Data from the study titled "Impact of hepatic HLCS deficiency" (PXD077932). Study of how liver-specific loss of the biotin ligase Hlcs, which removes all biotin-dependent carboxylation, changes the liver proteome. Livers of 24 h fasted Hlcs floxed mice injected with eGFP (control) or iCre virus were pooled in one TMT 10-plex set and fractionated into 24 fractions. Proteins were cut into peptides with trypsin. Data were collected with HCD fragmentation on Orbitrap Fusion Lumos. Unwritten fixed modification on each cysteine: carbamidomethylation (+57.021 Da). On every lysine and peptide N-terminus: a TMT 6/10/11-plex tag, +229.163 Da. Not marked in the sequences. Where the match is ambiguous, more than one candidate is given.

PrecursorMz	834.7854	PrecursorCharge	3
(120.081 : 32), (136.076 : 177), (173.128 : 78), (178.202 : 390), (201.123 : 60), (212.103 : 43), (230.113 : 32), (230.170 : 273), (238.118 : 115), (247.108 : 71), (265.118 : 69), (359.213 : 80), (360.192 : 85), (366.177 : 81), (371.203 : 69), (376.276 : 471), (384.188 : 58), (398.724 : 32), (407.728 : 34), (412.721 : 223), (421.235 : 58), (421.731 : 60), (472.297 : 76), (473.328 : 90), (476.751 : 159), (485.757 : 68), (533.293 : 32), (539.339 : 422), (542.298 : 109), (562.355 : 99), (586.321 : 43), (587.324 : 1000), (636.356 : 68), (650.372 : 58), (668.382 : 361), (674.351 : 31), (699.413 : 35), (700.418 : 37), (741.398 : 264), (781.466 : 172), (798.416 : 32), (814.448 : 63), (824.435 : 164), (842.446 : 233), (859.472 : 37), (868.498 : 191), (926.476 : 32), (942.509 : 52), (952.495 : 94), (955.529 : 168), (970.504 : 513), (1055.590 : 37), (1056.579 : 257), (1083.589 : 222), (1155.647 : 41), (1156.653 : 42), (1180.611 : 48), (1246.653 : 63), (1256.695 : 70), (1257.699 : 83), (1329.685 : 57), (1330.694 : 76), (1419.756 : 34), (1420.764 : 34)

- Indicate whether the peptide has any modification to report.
  No, there is none to report.

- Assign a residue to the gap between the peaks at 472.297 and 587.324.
  The distance between the peaks is 115.027, which fits the residue mass of aspartate (D), 115.027.

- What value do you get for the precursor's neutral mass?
  The m/z less the proton mass (1.00728), all multiplied by 3, is 2501.334 Da.

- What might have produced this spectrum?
  EIDPGTQLYTVTSSLEYK
Probability correct: 0.99

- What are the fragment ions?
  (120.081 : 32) [unassigned], (136.076 : 177) [imm Y], (173.128 : 78) [internal-TV-CO], (178.202 : 390) [unassigned], (201.123 : 60) [internal-TV], (212.103 : 43) [internal-TQ-H2O], (230.113 : 32) [internal-TQ], (230.170 : 273) [tag ion], (238.118 : 115) [unassigned], (247.108 : 71) [internal-YT-H2O], (265.118 : 69) [internal-YT], (359.213 : 80) [b1], (360.192 : 85) [unassigned], (366.177 : 81) [unassigned], (371.203 : 69) [unassigned], (376.276 : 471) [y1], (384.188 : 58) [internal-PGTQ], (398.724 : 32) [unassigned], (407.728 : 34) [unassigned], (412.721 : 223) [unassigned], (421.235 : 58) [unassigned], (421.731 : 60) [unassigned], (472.297 : 76) [b2], (473.328 : 90) [unassigned], (476.751 : 159) [unassigned], (485.757 : 68) [unassigned], (533.293 : 32) [unassigned], (539.339 : 422) [y2], (542.298 : 109) [unassigned], (562.355 : 99) [unassigned], (586.321 : 43) [unassigned], (587.324 : 1000) [b3], (636.356 : 68) [unassigned], (650.372 : 58) [y3-H2O], (668.382 : 361) [y3], (674.351 : 31) [unassigned], (699.413 : 35) [unassigned], (700.418 : 37) [unassigned], (741.398 : 264) [b5], (781.466 : 172) [y4], (798.416 : 32) [unassigned], (814.448 : 63) [a6], (824.435 : 164) [b6-H2O], (842.446 : 233) [b6], (859.472 : 37) [unassigned], (868.498 : 191) [y5], (926.476 : 32) [unassigned], (942.509 : 52) [a7], (952.495 : 94) [b7-H2O], (955.529 : 168) [y6], (970.504 : 513) [b7], (1055.590 : 37) [a8], (1056.579 : 257) [y7], (1083.589 : 222) [b8], (1155.647 : 41) [y8], (1156.653 : 42) [y8 isotope], (1180.611 : 48) [unassigned], (1246.653 : 63) [b9], (1256.695 : 70) [y9], (1257.699 : 83) [y9 isotope], (1329.685 : 57) [b10-H2O], (1330.694 : 76) [b10-H2O isotope], (1419.756 : 34) [y10], (1420.764 : 34) [y10 isotope]

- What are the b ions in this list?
  b1, b2, b3, b5, b6, b7, b8 and b9.